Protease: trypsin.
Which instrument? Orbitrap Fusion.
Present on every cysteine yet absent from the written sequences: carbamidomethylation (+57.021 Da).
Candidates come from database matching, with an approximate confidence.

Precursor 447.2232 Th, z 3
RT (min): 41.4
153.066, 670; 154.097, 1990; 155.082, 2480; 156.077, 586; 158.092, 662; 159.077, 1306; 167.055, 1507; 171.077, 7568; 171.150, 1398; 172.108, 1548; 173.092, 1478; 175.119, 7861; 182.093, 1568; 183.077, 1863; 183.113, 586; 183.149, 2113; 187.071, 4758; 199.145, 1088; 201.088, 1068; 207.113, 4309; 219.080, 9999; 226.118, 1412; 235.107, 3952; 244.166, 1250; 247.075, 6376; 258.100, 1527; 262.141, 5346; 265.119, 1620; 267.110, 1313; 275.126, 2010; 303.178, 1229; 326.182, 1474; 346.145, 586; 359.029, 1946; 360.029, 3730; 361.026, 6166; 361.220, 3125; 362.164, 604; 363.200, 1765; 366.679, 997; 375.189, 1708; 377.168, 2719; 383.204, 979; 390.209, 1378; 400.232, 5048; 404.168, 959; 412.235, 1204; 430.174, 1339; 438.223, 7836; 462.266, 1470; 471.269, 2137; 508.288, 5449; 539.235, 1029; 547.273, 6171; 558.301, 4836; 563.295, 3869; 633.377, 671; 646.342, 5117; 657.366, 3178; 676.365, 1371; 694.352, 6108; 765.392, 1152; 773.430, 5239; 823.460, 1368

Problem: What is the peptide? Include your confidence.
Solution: YEHHPLYPQR
Probability: 0.99

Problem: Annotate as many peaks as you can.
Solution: [(175.119, "y(1)+"), (773.430, "y(6)+"), (400.232, "y(3)+"), (563.295, "y(4)+"), (265.119, "a(2)+"), (430.174, "b(3)+"), (303.178, "y(2)+"), (383.204, "y(3)-NH3+"), (158.092, "y(1)-NH3+")]
Apparently also in the isolation window: DMVVADDK (2+, m/z 446.71): b(2)+ 247.075, y(2)+ 262.141, b(3)+ 346.145, y(3)+ 377.168, y(5)+ 547.273, y(6)+ 646.342